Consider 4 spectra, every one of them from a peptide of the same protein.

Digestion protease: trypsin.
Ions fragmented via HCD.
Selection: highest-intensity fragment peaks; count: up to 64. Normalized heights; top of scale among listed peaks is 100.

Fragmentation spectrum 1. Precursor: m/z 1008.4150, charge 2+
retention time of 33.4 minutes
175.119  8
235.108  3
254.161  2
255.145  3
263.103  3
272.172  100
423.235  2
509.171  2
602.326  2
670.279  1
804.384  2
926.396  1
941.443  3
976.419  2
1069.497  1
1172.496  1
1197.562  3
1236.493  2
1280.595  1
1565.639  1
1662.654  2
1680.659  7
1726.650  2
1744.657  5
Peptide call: DFMDYM[Oxidation]GAQHSDSKDPR (prob. 0.95)
Labelled peaks:
y2: 272.172
y1: 175.119
b15-CH4SO: 1680.659
b15: 1744.657
a2: 235.108
b2: 263.103
y11: 1197.562
y2-NH3: 255.145
y8: 941.443
y7: 804.384
y5: 602.326
b4: 509.171
parent-CH4SO^2: 976.419
b15-H2O: 1726.650
y2-H2O: 254.161
y9: 1069.497
y12-CH4SO: 1280.595
b14-CH4SO: 1565.639

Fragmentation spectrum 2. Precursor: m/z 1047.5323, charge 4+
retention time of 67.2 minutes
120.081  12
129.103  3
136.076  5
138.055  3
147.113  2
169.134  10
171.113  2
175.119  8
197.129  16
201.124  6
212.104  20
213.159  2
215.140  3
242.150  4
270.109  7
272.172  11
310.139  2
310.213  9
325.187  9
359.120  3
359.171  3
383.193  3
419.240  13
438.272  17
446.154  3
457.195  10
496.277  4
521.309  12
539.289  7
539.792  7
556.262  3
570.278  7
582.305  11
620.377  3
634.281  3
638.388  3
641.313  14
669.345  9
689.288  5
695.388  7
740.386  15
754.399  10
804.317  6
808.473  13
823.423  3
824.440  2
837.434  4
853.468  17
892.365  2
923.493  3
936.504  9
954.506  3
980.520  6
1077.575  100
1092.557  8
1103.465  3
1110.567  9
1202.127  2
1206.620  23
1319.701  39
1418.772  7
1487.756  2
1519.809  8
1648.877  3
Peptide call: VPTEELALTSSPNFSQDDLGEPVLQTVLEPGDLLYFPR (prob. 0.99)
Labelled peaks:
y9: 1077.575
y11: 1319.701
y10: 1206.620
int PN: 212.104
b8: 853.468
int PVLQ: 438.272
b2: 197.129
b7: 740.386
int PTEELA: 641.313
y3: 419.240
y6: 808.473
immonium F: 120.081
y2: 272.172
y4: 582.305
int PTEE: 457.195
a2: 169.134
b9-H2O: 936.504
b11-H2O: 1110.567
int PVL: 310.213
b6: 669.345
y13: 1519.809
y1: 175.119
int PTEEL: 570.278
y9^2 13C: 539.792
y9^2: 539.289
int PGD: 270.109
y12: 1418.772
y5: 695.388
int TV: 201.124
y8: 980.520
immonium Y: 136.076
int PNFSQD: 689.288
int PGDLL: 496.277
int LQ: 242.150
int PVLQTV: 638.388
int QDD: 359.120
int LT: 215.140
b9: 954.506
y7: 923.493
b5: 556.262
int GEPV: 383.193
int PNF: 359.171
int SQDD: 446.154
int VL: 213.159
y14^2: 824.440
int LG: 171.113

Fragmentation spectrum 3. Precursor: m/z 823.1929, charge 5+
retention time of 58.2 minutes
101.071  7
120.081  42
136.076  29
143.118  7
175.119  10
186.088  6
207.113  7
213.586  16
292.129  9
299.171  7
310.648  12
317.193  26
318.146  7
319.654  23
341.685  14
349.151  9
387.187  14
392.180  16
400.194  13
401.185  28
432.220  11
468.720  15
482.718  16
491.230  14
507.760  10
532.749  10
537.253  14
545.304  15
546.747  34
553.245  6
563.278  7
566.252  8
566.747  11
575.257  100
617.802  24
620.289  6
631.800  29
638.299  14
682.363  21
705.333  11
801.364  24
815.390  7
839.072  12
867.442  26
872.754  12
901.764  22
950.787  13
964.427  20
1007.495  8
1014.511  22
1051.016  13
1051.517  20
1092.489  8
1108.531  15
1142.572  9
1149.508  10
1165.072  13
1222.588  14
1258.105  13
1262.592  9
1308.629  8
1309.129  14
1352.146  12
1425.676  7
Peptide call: RQDHTYYQGLFSTADLDSMLRNEEVQFGQHLDAAR (prob. 0.99)
Labelled peaks:
b9^2: 575.257
immonium F: 120.081
b8^2: 546.747
immonium Y: 136.076
b10^2: 631.800
b6^2: 401.185
y8: 867.442
y3: 317.193
b6: 801.364
b5^2: 319.654
y9: 1014.511
y24^3: 901.764
y6: 682.363
b7: 964.427
y18^2 13C: 1051.517
b6-H2O^2: 392.180
b7^2: 482.718
y19^2: 1108.531
y5: 545.304
b4: 537.253
y23^2 13C: 1309.129
y21^2: 1222.588
b5: 638.299
y6^2: 341.685
y25^3: 950.787
y20^2: 1165.072
b3: 400.194
y22^2: 1258.105
y18^2: 1051.016
y23^3: 872.754
b5-H2O^2: 310.648
y24^2: 1352.146
y22^3: 839.072
b9-NH3^2: 566.747
b11^2: 705.333
y4: 432.220
y9^2: 507.760
b9: 1149.508
y1: 175.119
y10: 1142.572
int YQ: 292.129
int YQG: 349.151
b10: 1262.592
y17^2: 1007.495
b8: 1092.489
b9-H2O^2: 566.252
y23^2: 1308.629
y25^2: 1425.676
y21^3: 815.390
y10-NH3^2: 563.278
immonium Q: 101.071
int QGL: 299.171
b5-H2O: 620.289
int QG: 186.088

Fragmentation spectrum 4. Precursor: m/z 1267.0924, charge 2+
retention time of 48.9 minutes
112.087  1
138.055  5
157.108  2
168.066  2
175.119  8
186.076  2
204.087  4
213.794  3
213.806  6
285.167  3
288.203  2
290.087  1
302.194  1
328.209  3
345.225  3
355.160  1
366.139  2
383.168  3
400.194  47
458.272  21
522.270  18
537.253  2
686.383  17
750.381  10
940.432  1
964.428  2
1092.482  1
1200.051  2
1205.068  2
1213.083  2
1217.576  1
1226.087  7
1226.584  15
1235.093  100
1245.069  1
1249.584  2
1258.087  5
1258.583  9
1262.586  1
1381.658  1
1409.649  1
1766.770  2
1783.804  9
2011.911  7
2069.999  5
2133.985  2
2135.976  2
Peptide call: RQDHTYYQGLFSTADLDSM[Oxidation]LR (prob. 0.99)
Labelled peaks:
parent-CH4SO^2: 1235.093
b3: 400.194
y4-CH4SO: 458.272
y4: 522.270
y6-CH4SO: 686.383
y6: 750.381
b15: 1783.804
parent-NH3^2: 1258.583
y1: 175.119
b17: 2011.911
y18-CH4SO: 2069.999
parent-H2O^2: 1258.087
b3-NH3: 383.168
b2: 285.167
y18: 2133.985
y2: 288.203
b4: 537.253
y1-H2O: 157.108
b7: 964.428
b15-NH3: 1766.770
b11: 1409.649
b8: 1092.482
b10: 1262.586
b16-NH3^2: 940.432
immonium R-NH3: 112.087
a11: 1381.658

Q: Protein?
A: Ribosomal oxygenase 1 (RIOX1, Q9H6W3, Homo sapiens).

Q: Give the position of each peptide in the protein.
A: RQDHTYYQGLFSTADLDSMLR (232-252), RQDHTYYQGLFSTADLDSMLRNEEVQFGQHLDAAR (232-266), VPTEELALTSSPNFSQDDLGEPVLQTVLEPGDLLYFPR (364-401), DFMDYMGAQHSDSKDPR (457-473).

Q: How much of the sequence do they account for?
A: The sequence coverage is 90 of 641 residues, equal to 14%.